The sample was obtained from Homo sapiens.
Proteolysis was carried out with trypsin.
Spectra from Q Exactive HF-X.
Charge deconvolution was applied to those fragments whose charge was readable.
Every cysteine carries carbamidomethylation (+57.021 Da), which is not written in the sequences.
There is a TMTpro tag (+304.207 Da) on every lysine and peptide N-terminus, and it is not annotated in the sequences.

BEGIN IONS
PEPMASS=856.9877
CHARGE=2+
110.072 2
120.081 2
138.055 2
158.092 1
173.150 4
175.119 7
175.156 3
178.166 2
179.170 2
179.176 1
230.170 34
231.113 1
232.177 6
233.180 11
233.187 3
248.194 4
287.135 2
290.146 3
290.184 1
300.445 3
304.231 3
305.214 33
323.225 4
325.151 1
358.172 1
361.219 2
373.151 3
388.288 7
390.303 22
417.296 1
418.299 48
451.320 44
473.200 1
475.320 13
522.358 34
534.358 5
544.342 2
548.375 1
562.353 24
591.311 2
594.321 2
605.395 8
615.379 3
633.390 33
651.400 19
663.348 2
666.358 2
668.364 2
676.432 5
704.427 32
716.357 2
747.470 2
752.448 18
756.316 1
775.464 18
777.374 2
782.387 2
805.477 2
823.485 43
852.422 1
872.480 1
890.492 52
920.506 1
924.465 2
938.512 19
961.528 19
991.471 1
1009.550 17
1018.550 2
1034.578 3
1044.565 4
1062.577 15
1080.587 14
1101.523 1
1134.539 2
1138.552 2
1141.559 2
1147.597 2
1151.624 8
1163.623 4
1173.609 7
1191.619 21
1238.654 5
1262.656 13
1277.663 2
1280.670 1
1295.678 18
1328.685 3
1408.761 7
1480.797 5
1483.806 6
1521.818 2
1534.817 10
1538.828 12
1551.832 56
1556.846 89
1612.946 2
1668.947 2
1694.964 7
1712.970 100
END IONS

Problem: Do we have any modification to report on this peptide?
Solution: No modifications to list.

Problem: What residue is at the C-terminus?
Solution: Lysine (K).

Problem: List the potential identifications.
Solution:
1. LGSAAADATEAK (confidence 0.99)

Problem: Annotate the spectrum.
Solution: 287.135 [internal-GSAA]; 305.214 [cleaved tag]; 390.303 [a1]; 418.299 [b1]; 451.320 [y1]; 475.320 [b2]; 522.358 [y2]; 534.358 [a3]; 544.342 [b3-H2O]; 562.353 [b3]; 605.395 [a4]; 615.379 [b4-H2O]; 633.390 [b4]; 651.400 [y3]; 676.432 [a5]; 704.427 [b5]; 747.470 [a6]; 752.448 [y4]; 775.464 [b6]; 805.477 [y5-H2O]; 823.485 [y5]; 872.480 [b7-H2O]; 890.492 [b7]; 920.506 [y6-H2O]; 938.512 [y6]; 961.528 [b8]; 1009.550 [y7]; 1034.578 [a9]; 1044.565 [b9-H2O]; 1062.577 [b9]; 1080.587 [y8]; 1151.624 [y9]; 1163.623 [a10]; 1173.609 [b10-H2O]; 1191.619 [b10]; 1238.654 [y10]; 1262.656 [b11]; 1277.663 [y11-H2O]; 1295.678 [y11]; 1712.970 [parent]

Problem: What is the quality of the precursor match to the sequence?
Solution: With a calculated m/z of 856.9874, the error comes to +0.4 ppm.

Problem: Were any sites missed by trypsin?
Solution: Count: 0.

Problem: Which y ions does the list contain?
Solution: y1, y2, y3, y4, y5, y6, y7, y8, y9, y10 and y11.